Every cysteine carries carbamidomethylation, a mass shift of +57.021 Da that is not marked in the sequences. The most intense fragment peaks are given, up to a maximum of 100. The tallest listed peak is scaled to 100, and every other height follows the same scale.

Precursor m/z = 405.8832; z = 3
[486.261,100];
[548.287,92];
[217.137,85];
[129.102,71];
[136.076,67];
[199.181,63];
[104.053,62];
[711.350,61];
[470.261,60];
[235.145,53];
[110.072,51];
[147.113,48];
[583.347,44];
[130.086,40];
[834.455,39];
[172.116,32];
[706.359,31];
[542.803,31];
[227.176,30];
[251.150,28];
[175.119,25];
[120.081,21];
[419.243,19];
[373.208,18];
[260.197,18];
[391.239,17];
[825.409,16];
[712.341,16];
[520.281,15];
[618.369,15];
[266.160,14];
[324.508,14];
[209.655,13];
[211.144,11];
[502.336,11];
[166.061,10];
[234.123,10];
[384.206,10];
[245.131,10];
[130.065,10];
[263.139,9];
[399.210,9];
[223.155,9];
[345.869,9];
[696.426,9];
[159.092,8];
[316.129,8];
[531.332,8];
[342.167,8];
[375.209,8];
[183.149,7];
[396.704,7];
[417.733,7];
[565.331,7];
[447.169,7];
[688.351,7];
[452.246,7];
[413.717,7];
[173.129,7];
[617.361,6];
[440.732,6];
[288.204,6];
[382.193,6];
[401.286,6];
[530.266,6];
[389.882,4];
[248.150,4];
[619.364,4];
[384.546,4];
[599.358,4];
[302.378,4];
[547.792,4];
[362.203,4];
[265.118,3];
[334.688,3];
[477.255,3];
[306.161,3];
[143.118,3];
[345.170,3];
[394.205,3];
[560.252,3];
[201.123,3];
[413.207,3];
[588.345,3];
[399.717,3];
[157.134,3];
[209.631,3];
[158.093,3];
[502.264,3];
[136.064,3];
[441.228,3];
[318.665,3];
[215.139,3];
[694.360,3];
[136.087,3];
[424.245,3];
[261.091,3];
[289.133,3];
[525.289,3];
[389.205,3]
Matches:
* MLHKWEMLK | 99%
Chemical formula: C56H90N14O12S2 | Precursor mass error: -2.2 ppm | Species: Homo sapiens | Neutral mass: 1214.628 Da
Annotation:
* 104.05 = M immonium
* 110.07 = H immonium
* 129.10 = y1-H2O
* 130.09 = y1-NH3
* 147.11 = y1
* 159.09 = W immonium
* 217.14 = a2
* 245.13 = b2
* 260.20 = y2
* 324.51 = y7+++
* 345.17 = y5-NH3++
* 362.20 = y8+++
* 382.19 = b3
* 391.24 = y3
* 413.21 = b6++
* 417.73 = y6++
* 447.17 = internal WEM
* 477.26 = y7-H2O++
* 486.26 = y7++
* 520.28 = y4
* 542.80 = y8++
* 560.25 = internal WEML
* 688.35 = y5-H2O
* 706.36 = y5
* 825.41 = b6
* 834.46 = y6

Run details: Origin (species): Homo sapiens. For digestion, trypsin was used. Fragmentation method: HCD.